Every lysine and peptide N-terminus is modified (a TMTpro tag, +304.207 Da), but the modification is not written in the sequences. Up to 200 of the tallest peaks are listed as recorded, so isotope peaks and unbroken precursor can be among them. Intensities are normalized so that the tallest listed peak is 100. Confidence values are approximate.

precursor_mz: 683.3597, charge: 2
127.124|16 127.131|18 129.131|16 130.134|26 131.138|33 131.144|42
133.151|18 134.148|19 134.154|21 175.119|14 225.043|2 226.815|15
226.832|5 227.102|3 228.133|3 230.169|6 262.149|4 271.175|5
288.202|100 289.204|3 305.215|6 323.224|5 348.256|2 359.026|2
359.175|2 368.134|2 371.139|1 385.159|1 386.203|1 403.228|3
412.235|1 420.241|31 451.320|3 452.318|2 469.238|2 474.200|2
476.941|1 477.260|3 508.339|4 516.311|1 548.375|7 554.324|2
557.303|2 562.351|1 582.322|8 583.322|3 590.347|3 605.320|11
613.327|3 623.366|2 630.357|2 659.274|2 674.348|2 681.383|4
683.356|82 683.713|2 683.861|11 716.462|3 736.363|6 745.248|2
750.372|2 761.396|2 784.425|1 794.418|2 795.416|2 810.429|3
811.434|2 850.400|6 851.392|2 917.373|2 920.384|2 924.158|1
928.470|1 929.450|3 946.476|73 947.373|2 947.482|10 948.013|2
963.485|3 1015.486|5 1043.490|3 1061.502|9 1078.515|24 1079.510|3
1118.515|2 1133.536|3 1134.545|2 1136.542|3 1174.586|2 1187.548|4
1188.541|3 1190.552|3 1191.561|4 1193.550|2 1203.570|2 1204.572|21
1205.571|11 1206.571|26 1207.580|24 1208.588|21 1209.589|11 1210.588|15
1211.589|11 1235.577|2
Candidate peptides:
#1 N[Deamidated]GQMNLDLR: 0.99
Modifications: deamidation on N1 | Chemical formula: C50[13C]7H97N15[15N]2O19S | Calculated monoisotopic mass: 1364.7043 Da | Precursor error: +0.4 ppm | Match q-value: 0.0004 | Organism: Bdellovibrio bacteriovorus
Matched peaks: y2 (288.202), parent++ (683.356), y8 (946.476), tag reporter (131.144), tag reporter (131.138), b1 (420.241), tag reporter (130.134), b7 (1078.515), tag reporter (134.154), tag reporter (134.148), tag reporter (127.131), tag reporter (133.151), tag reporter (129.131), tag reporter (127.124), y1 (175.119), parent++ iso1 (683.861), b3 (605.320), y8 iso1 (947.482), b4 (736.363), intact tag (305.215), b5 (850.400), y2-NH3 (271.175), b6 (963.485), y3 (403.228), y2 iso1 (289.204), b2 (477.260), y8-NH3 (929.450), int(NL) (228.133), y5-NH3 (613.327), b7 iso1 (1079.510), y5 (630.357), parent-H2O++ (674.348), int(MNLD) (474.200), int(MNL) (359.175), y6 (761.396), y8-H2O (928.470), y4 (516.311), y3-NH3 (386.203)

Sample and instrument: The peptides come from proteins digested with trypsin. The data come from Orbitrap Fusion Lumos.